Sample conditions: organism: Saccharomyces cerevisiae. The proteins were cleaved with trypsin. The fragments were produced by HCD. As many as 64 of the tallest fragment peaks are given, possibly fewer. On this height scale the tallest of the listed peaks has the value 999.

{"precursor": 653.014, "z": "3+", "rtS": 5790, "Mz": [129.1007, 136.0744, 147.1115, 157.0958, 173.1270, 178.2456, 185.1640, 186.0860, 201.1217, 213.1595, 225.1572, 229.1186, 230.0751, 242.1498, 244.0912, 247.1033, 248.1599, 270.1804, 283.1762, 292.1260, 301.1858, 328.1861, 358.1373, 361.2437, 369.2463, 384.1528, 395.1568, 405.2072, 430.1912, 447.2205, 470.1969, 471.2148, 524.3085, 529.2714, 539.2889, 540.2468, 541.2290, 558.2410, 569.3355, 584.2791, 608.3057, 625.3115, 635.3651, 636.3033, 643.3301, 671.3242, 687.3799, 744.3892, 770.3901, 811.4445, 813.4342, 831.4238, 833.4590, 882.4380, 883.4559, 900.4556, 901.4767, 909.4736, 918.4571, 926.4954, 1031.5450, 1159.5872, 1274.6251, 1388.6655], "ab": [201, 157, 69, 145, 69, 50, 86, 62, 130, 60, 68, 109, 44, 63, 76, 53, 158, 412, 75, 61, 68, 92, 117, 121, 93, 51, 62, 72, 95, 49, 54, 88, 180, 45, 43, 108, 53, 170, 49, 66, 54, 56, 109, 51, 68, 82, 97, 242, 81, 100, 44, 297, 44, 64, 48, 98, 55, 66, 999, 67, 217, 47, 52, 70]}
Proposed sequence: GVLVSLNDQISSGYYITK, probability 0.99
PTMs: none | Elemental formula: C88H141N21O29 | Calculated mass: 1956.0204 Da | Bond coverage: 15 of 17 | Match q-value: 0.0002 | Order taken from the database: G1-V2, S5-L6
Fragment annotation: 129.1007 is a2 | 136.0744 is Imm-Y | 147.1115 is y1 | 157.0958 is b2 | 173.1270 is internal SL-CO | 185.1640 is internal VL-CO | 201.1217 is internal SL | 213.1595 is internal VL | 230.0751 is internal ND | 242.1498 is internal QI | 244.0912 is internal DQ | 248.1599 is y2 | 270.1804 is b3 | 358.1373 is internal NDQ | 361.2437 is y3 | 369.2463 is b4 | 384.1528 is internal GYY | 395.1568 is internal SSGY | 430.1912 is internal SLND | 524.3085 is y4 | 687.3799 is y5 | 744.3892 is y6 | 831.4238 is y7 | 900.4556 is y8-H2O | 909.4736 is b9-NH3 | 918.4571 is y8 | 926.4954 is b9 | 1031.5450 is y9 | 1159.5872 is y10 | 1274.6251 is y11 | 1388.6655 is y12